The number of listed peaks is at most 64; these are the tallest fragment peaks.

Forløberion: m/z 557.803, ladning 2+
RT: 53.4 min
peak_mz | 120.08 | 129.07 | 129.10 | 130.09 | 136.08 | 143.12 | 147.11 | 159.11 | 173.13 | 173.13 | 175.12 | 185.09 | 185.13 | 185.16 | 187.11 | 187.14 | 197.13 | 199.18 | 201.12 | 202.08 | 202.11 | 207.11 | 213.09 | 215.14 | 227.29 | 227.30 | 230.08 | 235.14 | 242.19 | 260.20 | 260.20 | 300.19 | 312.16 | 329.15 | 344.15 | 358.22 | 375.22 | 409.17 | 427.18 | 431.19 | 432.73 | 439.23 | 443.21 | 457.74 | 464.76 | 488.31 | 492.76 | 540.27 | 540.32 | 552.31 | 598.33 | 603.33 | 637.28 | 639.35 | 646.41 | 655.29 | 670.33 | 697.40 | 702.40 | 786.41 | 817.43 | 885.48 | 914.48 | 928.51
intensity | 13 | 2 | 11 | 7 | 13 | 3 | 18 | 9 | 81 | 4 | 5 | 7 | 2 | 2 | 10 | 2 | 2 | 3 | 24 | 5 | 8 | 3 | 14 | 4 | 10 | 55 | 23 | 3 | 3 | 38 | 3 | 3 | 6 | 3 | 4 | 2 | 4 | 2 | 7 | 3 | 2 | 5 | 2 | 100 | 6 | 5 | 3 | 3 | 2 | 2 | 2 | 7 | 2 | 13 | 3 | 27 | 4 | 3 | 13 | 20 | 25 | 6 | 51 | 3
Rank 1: SIPDVDLDLK 50%; or SLPDVDLDLK 50%
I/L variants: identical fragment masses.
Assignments, taking the likeliest candidate: {"y8^2+": 457.74, "a2": 173.13, "y8": 914.48, "y2": 260.20, "int(PDVDLD)": 655.29, "y7": 817.43, "b2": 201.12, "y1": 147.11, "int(PD)": 213.09, "y6": 702.40, "y1-H2O": 129.10, "y5": 603.33, "y1-NH3": 130.09, "int(PDVD)": 427.18, "int(PD-CO)": 185.09, "int(PDV)": 312.16, "y4": 488.31, "int(DLD)": 344.15, "y3": 375.22, "int(PDVDL)": 540.27, "y2-H2O": 242.19, "int(DVDL)": 443.21}

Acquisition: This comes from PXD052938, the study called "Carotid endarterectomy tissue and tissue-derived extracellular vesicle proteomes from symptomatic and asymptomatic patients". Sample origin: Homo sapiens. Protease for the digest: trypsin. The peptide ions were fragmented by HCD; the mass spectrometer was Orbitrap Exploris 480.